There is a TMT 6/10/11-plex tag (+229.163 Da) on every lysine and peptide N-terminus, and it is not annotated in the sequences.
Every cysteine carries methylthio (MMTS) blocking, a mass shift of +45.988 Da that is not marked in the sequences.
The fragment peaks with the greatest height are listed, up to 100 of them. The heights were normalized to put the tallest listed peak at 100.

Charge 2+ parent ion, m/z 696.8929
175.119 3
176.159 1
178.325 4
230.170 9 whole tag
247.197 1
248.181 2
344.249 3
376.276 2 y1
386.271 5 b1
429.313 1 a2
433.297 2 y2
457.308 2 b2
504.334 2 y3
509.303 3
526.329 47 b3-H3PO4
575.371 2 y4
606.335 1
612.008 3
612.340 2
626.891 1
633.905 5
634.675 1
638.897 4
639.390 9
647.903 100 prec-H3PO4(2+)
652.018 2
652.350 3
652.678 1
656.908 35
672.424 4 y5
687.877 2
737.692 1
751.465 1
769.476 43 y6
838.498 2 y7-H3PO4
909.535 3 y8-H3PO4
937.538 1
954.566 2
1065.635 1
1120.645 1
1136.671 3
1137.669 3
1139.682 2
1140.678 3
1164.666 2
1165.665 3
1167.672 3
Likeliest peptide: RAS[Phospho]PPAAGK
Match probability: 0.99
Mods: phosphorylation on S3
Theoretical neutral mass: 1391.7692 Da
Error: +1.5 ppm
Explained intensity: 66%
Bonds covered: 8 of 8
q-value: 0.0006
Order not fixed by the main ion series: none

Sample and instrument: Organism: Mus musculus. Conditions of this sample: strain: C57BL/6J; material: quadriceps muscle; extract: TiO2 phosphopeptide enrichment (acetyl-lysine flow-through); sex: male; mixed groups: young, aged, aged + Corylin, pooled reference. Digestion protease: trypsin. Source instrument: Orbitrap Fusion Lumos.